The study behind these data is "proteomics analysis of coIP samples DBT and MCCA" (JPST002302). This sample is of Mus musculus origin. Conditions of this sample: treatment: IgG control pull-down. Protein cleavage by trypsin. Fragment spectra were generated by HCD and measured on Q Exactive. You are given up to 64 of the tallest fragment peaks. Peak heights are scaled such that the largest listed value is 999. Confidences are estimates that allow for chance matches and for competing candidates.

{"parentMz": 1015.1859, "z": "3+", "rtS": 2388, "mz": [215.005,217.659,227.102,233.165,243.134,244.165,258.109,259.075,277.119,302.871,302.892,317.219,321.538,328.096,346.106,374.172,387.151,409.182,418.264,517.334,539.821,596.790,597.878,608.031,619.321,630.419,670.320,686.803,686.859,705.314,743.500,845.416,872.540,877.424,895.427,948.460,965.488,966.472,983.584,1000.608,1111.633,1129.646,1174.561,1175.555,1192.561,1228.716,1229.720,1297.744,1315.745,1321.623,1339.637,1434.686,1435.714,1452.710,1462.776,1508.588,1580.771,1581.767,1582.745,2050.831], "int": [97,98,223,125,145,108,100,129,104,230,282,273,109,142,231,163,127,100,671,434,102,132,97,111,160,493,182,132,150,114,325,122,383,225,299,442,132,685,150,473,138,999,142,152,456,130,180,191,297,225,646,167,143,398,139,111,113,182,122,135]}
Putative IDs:
#1 Q(deam)FAPIHAEAPEFIEM(ox)SVEQEILVTGIK - confident, 98%
Formula: C138H215N31O44S
Theoretical neutral mass: 3042.5260 Da
Precursor mass error: +3.2 ppm
Matched intensity: 78%
Bonds covered: 17 of 26
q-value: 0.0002
Protein's organism: Mus musculus
Order taken from the database: Q1-F2, A3-E8, P10-E11, G25-K27
Marked peaks: {"227.10": "int PE", "243.13": "int IE", "258.11": "int EQ", "277.12": "b2", "317.22": "y3", "374.17": "int PEF", "387.15": "int EQE", "409.18": "int HAEA", "418.26": "y4", "517.33": "y5", "596.79": "b11^2", "619.32": "int PIHAEA", "630.42": "y6", "670.32": "b12^2", "743.50": "y7", "872.54": "y8", "877.42": "b8-18", "895.43": "b8", "948.46": "b9-18", "966.47": "b9", "983.58": "y9-17", "1000.61": "y9", "1111.63": "y10-18", "1129.65": "y10", "1174.56": "b11-18", "1175.56": "b11-17", "1192.56": "b11", "1228.72": "y11", "1229.72": "y11 isotope", "1297.74": "y12-18", "1315.75": "y12", "1321.62": "b12-18", "1339.64": "b12", "1434.69": "b13-18", "1435.71": "b13-17", "1452.71": "b13", "1462.78": "y13", "1581.77": "b14"}